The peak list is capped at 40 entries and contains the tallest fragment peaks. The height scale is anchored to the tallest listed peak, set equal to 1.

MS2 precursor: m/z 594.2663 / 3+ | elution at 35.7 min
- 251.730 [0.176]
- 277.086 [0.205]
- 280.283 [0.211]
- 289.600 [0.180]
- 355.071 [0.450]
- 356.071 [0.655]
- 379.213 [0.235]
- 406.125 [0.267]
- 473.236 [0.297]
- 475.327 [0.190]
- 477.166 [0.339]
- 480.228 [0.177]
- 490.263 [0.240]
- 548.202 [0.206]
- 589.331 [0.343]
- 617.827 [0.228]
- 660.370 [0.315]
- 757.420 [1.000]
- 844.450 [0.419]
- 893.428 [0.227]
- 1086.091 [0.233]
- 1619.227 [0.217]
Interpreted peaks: 490.263 [y4], 589.331 [y5], 660.370 [y6], 757.420 [y7], 379.213 [y7(2+)], 844.450 [y8], 277.086 [b2], 406.125 [b3], 477.166 [b4], 548.202 [b5], 473.236 [y4-NH3]
Assignment: M[Oxidation]EEAANQM[Oxidation]SPAVQQSK [0.99]
PTMs: oxidation on M1 and oxidation on M8
Elemental formula: C70H117N21O29S2
Error: +0.2 ppm
Share of listed intensity explained: 57%
Backbone bonds with an ion: 9 of 15
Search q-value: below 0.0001
From protein: NADH-quinone oxidoreductase subunit C (ndhJ, Q8KEC1)
Location: 1-16
Neutral mass: 1779.777 Da
Order not shown by the fragments: M1-E2, N6-M8, Q13-K16

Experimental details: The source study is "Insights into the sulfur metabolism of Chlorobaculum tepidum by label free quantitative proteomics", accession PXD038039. organism=Chlorobaculum tepidum TLS. Sample conditions: material: whole cell lysate; time: 40 hours post incubation. Proteins were cut into peptides with trypsin. The peptide ions were fragmented by HCD.